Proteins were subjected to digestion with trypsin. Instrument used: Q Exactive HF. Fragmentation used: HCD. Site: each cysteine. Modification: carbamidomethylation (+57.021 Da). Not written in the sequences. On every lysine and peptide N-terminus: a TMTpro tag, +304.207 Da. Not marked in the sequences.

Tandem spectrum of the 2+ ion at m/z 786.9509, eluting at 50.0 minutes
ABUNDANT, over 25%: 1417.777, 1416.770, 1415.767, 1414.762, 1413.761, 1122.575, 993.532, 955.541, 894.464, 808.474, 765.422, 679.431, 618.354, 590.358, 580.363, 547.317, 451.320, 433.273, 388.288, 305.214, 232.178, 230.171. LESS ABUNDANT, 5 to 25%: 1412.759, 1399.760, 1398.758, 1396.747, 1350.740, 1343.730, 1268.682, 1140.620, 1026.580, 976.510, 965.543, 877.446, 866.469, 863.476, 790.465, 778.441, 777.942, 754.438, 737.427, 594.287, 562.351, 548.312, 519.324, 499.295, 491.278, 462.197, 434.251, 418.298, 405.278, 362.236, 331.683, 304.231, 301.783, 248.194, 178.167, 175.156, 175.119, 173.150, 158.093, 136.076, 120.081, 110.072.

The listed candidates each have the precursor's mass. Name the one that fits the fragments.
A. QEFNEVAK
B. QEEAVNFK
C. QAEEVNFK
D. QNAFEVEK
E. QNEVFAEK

QNAFEVEK, labeled D. b and y ions matched: 4 for A, 4 for B, 4 for C, 14 for D and 8 for E.

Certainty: firm, 99%
Explained peaks: Imm-F 120.081, cleaved tag 305.214, a1 405.278, b1 433.273, y1 451.320, internal NAFE 462.197, a2 519.324, b2 547.317, y2-H2O 562.351, y2 580.363, a3 590.358, b3 618.354, y3 679.431, a4 737.427, b4 765.422, p-H2O^2+ 777.942, p-NH3^2+ 778.441, y4-H2O 790.465, y4 808.474, a5 866.469, b5-NH3 877.446, b5 894.464, y5 955.541, a6 965.543, b6-NH3 976.510, b6 993.532, y6 1026.580, b7 1122.575, y7 1140.620